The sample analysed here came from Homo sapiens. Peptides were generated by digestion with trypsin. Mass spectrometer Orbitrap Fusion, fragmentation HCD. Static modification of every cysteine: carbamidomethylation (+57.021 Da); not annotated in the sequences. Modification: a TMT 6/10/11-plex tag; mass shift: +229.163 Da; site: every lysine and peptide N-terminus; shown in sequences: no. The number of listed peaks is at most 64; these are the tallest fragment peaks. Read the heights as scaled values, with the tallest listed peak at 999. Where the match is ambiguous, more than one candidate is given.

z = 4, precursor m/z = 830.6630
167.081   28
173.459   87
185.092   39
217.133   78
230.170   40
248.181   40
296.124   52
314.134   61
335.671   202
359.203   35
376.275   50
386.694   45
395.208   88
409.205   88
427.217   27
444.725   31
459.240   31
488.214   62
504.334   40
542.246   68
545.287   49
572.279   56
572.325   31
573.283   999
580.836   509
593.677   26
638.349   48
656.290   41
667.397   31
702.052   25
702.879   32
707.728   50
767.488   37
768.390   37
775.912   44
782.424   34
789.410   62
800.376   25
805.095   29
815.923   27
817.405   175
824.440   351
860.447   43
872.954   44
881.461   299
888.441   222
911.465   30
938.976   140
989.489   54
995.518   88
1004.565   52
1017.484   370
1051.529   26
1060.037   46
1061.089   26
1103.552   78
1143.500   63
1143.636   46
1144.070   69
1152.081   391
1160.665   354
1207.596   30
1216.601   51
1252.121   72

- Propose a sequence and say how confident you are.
  DGGNPFAEPSELDNPFQDPAVIQHRPSR, 99%

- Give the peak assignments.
  573.283 (b4) | 580.836 (y10 2+) | 1152.081 (y20 2+) | 1017.484 (b8) | 1160.665 (y10) | 824.440 (y14 2+) | 881.461 (y15 2+) | 888.441 (b7) | 817.405 (b6) | 938.976 (y16 2+) | 995.518 (y17 2+) | 1103.552 (y19 2+) | 1252.121 (y22 2+) | 542.246 (int. PSELD) | 488.214 (int. PFQD) | 789.410 (a6) | 314.134 (int. EPS) | 989.489 (a8) | 296.124 (int. EPS-H2O) | 1216.601 (y21 2+) | 545.287 (a4) | 638.349 (y11 2+) | 1060.037 (y18 2+) | 1143.636 (y10-NH3) | 872.954 (y15-NH3 2+) | 775.912 (y13 2+) | 860.447 (a7) | 656.290 (int. PSELDN) | 230.170 (whole tag) | 185.092 (int. PS) | 768.390 (y20 3+) | 359.203 (y3) | 459.240 (b3) | 572.325 (y10-NH3 2+) | 1207.596 (y21-H2O 2+) | 167.081 (int. PS-H2O) | 427.217 (int. PSEL) | 815.923 (y14-NH3 2+) | 1051.529 (y18-NH3 2+) | 800.376 (b6-NH3)

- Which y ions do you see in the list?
  y3, y10, y11, y13, y14, y15, y16, y17, y18, y19, y20, y21 and y22.